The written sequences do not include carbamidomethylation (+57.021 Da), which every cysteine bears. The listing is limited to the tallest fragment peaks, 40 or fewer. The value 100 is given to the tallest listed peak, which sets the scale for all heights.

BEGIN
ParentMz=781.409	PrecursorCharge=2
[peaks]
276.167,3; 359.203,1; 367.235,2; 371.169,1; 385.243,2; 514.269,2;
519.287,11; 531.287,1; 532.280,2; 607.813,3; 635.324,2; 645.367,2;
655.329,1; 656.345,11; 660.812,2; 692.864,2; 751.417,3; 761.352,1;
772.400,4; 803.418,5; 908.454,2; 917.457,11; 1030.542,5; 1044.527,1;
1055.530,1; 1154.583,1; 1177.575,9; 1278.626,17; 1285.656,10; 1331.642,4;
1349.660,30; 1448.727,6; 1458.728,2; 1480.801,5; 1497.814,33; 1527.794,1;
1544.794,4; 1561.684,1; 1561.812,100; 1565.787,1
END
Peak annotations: 276.167 -> y2 | 367.235 -> b4-H2O | 385.243 -> b4 | 514.269 -> b5-H2O | 519.287 -> y5 | 532.280 -> b5 | 645.367 -> b6 | 656.345 -> y6 | 772.400 -> p-H2O^2+ | 803.418 -> y7 | 917.457 -> y8 | 1030.542 -> y9 | 1177.575 -> y10 | 1278.626 -> y11 | 1285.656 -> y12-CH4SO | 1331.642 -> y12-H2O | 1349.660 -> y12 | 1448.727 -> y13 | 1561.812 -> p
Sequences that fit:
1. LVATM(ox)LNFHGVSTR (99%)
Chemical formula: C68H112N20O20S; Theoretical neutral mass: 1560.8082 Da; Matched intensity: 77%; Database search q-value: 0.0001; Taxon: Mus musculus

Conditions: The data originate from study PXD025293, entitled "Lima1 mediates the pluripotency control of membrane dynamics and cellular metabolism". The origin of the sample is Mus musculus. Recorded for this sample: treatment: proximity-dependent biotinylation of Lima1 interactors; extract: anti-biotin antibody enrichment of biotinylated peptides. The proteins had been digested by trypsin. Instrument of acquisition: timsTOF Pro. These are deconvoluted peaks, so an ion of higher charge, the precursor included, can appear at its 1+ m/z.